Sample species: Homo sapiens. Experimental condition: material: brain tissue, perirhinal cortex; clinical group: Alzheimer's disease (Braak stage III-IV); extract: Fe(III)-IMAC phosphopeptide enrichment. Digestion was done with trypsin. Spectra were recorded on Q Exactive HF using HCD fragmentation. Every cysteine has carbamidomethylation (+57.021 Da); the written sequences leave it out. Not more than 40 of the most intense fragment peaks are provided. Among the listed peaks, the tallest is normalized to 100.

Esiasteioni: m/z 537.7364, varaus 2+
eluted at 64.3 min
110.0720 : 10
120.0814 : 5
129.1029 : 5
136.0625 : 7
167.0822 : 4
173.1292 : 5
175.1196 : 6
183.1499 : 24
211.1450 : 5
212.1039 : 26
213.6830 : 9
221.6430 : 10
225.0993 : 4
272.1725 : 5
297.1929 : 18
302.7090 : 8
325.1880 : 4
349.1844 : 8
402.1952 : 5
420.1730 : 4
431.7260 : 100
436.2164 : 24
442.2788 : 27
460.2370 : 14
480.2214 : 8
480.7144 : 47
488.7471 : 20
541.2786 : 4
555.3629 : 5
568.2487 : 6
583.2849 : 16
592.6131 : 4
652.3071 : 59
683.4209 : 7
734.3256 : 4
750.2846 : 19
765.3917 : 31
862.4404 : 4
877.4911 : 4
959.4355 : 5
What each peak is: 175.1196 y1 +R, 349.1844 y3 +SS, 436.2164 y4 +S, 583.2849 y5 +F, 750.2846 y6 +S[Phospho], 480.7144 y8²⁺ +PI, 212.1039 b3 +GGP, 325.1880 b4 +I, 652.3071 y6-H3PO4, 765.3917 y7-H3PO4, 862.4404 y8-H3PO4, 431.7260 y8-H3PO4²⁺, 460.2370 y9-H3PO4²⁺, 541.2786 b6-H3PO4, 297.1929 a4, 488.7471 precursor-H3PO4²⁺, 183.1499 PI-CO internal, 211.1450 PI internal, 120.0814 F immonium
Ranked matches:
  GGPIS[Phospho]FSSSR, probability 0.99
Modified residues: phosphorylation on S5
Molecular formula: C42H68N13O18P
Calculated mass: 1073.4543 Da
Error: +3.7 ppm
Explained intensity: 75%
Protein: Myosin-10 (MYH10, P35580)